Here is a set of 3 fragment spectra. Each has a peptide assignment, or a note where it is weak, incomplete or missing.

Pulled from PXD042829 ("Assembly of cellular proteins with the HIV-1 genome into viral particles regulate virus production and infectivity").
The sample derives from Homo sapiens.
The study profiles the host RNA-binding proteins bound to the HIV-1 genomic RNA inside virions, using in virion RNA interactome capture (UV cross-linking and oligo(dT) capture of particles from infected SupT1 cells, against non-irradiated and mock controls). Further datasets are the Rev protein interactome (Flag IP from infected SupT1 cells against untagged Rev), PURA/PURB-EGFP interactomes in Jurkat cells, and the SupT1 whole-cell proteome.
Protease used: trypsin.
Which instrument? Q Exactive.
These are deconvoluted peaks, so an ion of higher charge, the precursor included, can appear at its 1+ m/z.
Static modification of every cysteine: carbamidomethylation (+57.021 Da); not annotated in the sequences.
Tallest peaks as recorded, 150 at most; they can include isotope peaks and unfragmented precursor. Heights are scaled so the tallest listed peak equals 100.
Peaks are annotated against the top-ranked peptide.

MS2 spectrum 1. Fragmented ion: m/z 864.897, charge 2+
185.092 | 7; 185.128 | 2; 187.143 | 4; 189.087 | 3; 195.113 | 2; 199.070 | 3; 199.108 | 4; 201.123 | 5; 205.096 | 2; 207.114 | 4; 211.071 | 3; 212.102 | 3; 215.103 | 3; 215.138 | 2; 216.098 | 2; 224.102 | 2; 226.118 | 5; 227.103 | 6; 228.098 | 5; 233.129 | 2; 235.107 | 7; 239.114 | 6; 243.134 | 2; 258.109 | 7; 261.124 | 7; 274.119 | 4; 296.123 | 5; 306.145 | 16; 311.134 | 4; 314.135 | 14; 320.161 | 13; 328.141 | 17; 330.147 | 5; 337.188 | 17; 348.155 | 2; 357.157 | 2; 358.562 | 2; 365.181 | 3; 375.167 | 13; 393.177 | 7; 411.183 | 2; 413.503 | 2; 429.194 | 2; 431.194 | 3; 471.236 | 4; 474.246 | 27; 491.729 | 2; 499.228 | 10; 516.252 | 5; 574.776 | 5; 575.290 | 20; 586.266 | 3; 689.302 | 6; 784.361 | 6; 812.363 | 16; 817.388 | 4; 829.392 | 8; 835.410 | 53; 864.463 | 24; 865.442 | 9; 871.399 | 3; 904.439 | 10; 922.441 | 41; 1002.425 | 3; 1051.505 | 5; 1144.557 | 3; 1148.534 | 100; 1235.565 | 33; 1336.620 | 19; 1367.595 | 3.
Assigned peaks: 337.188: y2 +W(+3.99)K, 474.246: y3 +H, 575.290: y4 +T, 835.410: y6 +PY, 922.441: y7 +S, 1148.534: y9 +PE, 574.776: y9 2+, 1235.565: y10 +S, 1336.620: y11 +T, 306.145: b3 +TGF, 393.177: b4 +S, 320.161: y2-NH3, 817.388: y6-H2O, 904.439: y7-H2O, 375.167: b4-H2O, 365.181: a4, 185.092: internal-SP, 189.087: internal-ST, 199.108: internal-PE-CO, 205.096: internal-GF, 207.114: internal-FS-CO, 227.103: internal-PE, 233.129: internal-PY-CO, 235.107: internal-FS, 239.114: internal-TH, 261.124: internal-PY, 296.123: internal-SPE-H2O, 314.135: internal-SPE, 328.141: internal-HW(+3.99), 330.147: internal-SPY-H2O, 348.155: internal-SPY, 499.228: internal-PYTH, 689.302: internal-PYTHW(+3.99)
Best match: TGFSTSPESPYTHW(+3.99)K
Certainty: low

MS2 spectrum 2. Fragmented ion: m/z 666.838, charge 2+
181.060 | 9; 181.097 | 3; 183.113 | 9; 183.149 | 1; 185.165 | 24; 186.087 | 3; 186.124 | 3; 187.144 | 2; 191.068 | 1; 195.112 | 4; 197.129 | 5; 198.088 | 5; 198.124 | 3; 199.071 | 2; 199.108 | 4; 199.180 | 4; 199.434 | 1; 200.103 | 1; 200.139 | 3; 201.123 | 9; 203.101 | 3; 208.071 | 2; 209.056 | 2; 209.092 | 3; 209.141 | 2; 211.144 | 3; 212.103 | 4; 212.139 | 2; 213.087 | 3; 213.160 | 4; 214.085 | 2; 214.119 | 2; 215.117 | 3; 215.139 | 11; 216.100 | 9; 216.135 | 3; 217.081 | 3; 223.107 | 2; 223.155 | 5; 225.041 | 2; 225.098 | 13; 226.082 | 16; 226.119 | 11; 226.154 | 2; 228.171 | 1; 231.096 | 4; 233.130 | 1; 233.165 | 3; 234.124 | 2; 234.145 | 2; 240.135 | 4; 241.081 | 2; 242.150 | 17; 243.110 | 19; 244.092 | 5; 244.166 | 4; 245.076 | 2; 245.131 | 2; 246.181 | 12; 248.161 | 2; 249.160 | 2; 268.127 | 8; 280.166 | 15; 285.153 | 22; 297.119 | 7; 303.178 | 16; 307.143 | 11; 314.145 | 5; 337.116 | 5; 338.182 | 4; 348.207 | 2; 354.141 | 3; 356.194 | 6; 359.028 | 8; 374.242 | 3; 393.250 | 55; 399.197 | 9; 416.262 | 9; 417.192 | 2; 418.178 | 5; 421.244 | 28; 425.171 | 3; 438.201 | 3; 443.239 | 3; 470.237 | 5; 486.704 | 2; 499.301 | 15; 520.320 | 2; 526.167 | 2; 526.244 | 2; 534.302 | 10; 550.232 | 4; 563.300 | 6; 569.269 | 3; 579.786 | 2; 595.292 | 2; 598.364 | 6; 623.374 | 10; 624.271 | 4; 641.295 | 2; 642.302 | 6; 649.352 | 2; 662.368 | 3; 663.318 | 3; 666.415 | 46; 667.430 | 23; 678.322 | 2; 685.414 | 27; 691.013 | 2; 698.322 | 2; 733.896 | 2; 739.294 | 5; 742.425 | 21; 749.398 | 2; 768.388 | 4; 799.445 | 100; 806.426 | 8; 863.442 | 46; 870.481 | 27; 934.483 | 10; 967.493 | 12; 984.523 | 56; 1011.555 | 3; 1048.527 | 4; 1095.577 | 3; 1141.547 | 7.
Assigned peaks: 303.178: y2 +QR, 416.262: y3 +I, 563.300: y4 +M(+15.99), 662.368: y5 +V, 749.398: y6 +S, 806.426: y7 +G, 863.442: y8 +G, 934.483: y9 +A, 1048.527: y10 +N, 285.153: b2 +(+43.01)-IQ, 399.197: b3 +N, 470.237: b4 +A, 499.301: y4-CH4SO, 742.425: y7-CH4SO, 799.445: y8-CH4SO, 870.481: y9-CH4SO, 984.523: y10-CH4SO, 579.786: y11-H2O 2+, 268.127: b2-NH3, 1141.547: b11-NH3
Best match: (+43.01)-IQNAGGSVM(+15.99)IQR
Certainty: high

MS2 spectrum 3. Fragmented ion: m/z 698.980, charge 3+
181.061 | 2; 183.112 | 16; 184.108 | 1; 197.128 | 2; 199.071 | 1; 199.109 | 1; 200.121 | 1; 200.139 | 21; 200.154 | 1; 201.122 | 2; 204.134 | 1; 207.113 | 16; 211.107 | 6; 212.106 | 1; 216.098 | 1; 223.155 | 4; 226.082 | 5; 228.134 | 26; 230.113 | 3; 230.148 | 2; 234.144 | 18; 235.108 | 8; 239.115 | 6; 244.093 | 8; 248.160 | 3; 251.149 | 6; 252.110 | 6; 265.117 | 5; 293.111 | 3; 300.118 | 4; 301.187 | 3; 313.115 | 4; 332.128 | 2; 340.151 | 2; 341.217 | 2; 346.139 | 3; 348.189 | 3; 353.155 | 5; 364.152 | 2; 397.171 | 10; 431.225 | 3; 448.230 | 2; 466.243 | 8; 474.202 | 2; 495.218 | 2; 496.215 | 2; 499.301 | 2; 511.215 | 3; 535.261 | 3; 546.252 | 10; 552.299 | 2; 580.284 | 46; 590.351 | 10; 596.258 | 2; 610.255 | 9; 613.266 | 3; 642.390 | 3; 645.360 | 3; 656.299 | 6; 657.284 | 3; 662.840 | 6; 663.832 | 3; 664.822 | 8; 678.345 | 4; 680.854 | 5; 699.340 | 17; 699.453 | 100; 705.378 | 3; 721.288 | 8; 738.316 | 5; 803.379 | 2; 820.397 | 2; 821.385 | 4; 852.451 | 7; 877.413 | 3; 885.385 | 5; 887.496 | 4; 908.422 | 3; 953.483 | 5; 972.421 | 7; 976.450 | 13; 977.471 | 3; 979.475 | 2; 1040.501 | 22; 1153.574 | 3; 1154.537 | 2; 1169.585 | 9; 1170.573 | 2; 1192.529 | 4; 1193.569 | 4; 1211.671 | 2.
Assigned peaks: 234.144: y2 +SK, 348.189: y3 +N, 495.218: y4 +M(+15.99), 610.255: y5 +N(+0.98), 738.316: y6 +Q, 885.385: y7 +F, 972.421: y8 +S, 228.134: b2 +NL, 466.243: b4 +TH, 580.284: b5 +N, 976.450: b9, 431.225: y4-CH4SO, 239.115: y4-H2O 2+, 546.252: y5-CH4SO, 721.288: y6-NH3, 821.385: y7-CH4SO, 211.107: b2-NH3, 448.230: b4-H2O, 1192.529: b11-H2O, 200.139: a2, 301.187: a3, 300.118: internal-PSD, 397.171: internal-PPSD
Best match: NLTHNPPSDFSFQN(+0.98)M(+15.99)NSK
Certainty: moderate
Also possible: NLTHNPPSDFSFQNM(+15.99)N(+0.98)SK, very low
Too few site-determining ions to place the modification firmly.
Species: Homo sapiens